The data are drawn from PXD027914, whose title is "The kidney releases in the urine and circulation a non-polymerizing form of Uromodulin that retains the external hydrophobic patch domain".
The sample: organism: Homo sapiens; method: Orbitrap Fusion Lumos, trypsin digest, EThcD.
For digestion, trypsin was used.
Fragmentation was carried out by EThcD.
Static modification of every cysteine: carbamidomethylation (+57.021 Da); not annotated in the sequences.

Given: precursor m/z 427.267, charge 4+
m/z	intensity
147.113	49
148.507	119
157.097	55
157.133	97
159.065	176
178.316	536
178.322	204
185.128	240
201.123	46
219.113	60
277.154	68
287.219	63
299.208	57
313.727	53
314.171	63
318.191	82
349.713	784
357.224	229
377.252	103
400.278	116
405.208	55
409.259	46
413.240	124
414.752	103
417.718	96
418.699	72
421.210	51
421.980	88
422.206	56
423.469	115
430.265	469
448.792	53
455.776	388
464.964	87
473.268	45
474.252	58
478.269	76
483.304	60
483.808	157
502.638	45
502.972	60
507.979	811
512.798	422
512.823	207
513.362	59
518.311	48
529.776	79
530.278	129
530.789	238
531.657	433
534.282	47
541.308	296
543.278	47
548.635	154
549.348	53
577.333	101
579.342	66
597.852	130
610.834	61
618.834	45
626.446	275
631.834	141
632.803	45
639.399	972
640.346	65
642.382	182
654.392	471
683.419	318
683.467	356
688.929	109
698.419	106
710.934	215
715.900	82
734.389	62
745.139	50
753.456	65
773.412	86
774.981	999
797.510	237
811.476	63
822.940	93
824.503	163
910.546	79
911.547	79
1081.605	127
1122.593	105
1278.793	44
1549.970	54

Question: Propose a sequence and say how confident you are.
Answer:
#1 IAEVRPQVNGIILKR, probability 0.99

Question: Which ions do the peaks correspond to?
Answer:
157.133 a2
185.128 b2
313.727 z5^2
314.171 b3
400.278 z3
413.240 b4
430.265 c4
448.792 z8^2
455.776 c8^2
464.964 y12^3
502.638 z13^3
502.972 z13^3 isotope
507.979 y13^3
512.798 c9^2
512.823 z9^2
513.362 z4
531.657 y14^3
541.308 c10^2
597.852 c11^2
626.446 z5
639.399 z11^2
654.392 c12^2
683.419 c6
683.467 z6
688.929 z12^2
710.934 c13^2
753.456 z13^2
774.981 c14^2
797.510 z7
811.476 c7
910.546 c8
911.547 c8 isotope
1081.605 c10
1278.793 z11+1